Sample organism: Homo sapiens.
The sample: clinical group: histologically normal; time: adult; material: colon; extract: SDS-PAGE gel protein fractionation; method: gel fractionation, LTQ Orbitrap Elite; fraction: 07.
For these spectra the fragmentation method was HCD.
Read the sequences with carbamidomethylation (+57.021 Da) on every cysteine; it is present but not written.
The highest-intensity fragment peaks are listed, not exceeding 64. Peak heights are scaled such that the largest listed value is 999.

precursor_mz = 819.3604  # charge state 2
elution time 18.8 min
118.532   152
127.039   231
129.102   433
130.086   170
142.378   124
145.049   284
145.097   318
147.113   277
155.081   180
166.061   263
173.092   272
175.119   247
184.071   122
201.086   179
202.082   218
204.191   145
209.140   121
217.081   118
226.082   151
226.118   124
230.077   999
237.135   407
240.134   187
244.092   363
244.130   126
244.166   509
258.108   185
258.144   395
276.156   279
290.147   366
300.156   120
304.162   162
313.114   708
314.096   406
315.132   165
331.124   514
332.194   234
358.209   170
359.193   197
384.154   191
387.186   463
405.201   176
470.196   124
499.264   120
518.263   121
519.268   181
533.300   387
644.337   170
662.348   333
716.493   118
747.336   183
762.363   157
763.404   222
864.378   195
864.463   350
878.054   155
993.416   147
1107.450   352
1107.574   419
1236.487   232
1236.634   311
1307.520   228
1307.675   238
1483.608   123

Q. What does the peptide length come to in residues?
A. Number of residues: 14.

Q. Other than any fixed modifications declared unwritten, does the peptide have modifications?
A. No modifications to list.

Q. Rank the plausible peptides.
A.
1. NDTAENETTEKEEK, probability 0.99

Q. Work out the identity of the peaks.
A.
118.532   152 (unknown)
127.039   231 (unknown)
129.102   433 (y1-H2O)
130.086   170 (y1-NH3)
142.378   124 (unknown)
145.049   284 (unknown)
145.097   318 (unknown)
147.113   277 (y1)
155.081   180 (unknown)
166.061   263 (unknown)
173.092   272 (unknown)
175.119   247 (unknown)
184.071   122 (unknown)
201.086   179 (unknown)
202.082   218 (a2)
204.191   145 (unknown)
209.140   121 (unknown)
217.081   118 (unknown)
226.082   151 (unknown)
226.118   124 (unknown)
230.077   999 (b2)
237.135   407 (unknown)
240.134   187 (unknown)
244.092   363 (unknown)
244.130   126 (unknown)
244.166   509 (unknown)
258.108   185 (unknown)
258.144   395 (y2-H2O)
276.156   279 (y2)
290.147   366 (unknown)
300.156   120 (unknown)
304.162   162 (unknown)
313.114   708 (b3-H2O)
314.096   406 (b3-NH3)
315.132   165 (internal-AEN)
331.124   514 (b3)
332.194   234 (unknown)
358.209   170 (unknown)
359.193   197 (internal-TEK)
384.154   191 (b4-H2O)
387.186   463 (y3-H2O)
405.201   176 (y3)
470.196   124 (unknown)
499.264   120 (unknown)
518.263   121 (unknown)
519.268   181 (unknown)
533.300   387 (y4)
644.337   170 (y5-H2O)
662.348   333 (y5)
716.493   118 (unknown)
747.336   183 (unknown)
762.363   157 (unknown)
763.404   222 (unknown)
864.378   195 (unknown)
864.463   350 (unknown)
878.054   155 (unknown)
993.416   147 (unknown)
1107.450   352 (unknown)
1107.574   419 (unknown)
1236.487   232 (unknown)
1236.634   311 (unknown)
1307.520   228 (unknown)
1307.675   238 (unknown)
1483.608   123 (unknown)

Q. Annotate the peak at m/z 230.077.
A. The peak at m/z 230.077 belongs to b2, i.e. the first 2 residues (ND), charge 1+.

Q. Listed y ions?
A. y1, y2, y3, y4 and y5.

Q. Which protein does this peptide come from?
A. Caldesmon (CALD1, Q05682), residues 139 to 152.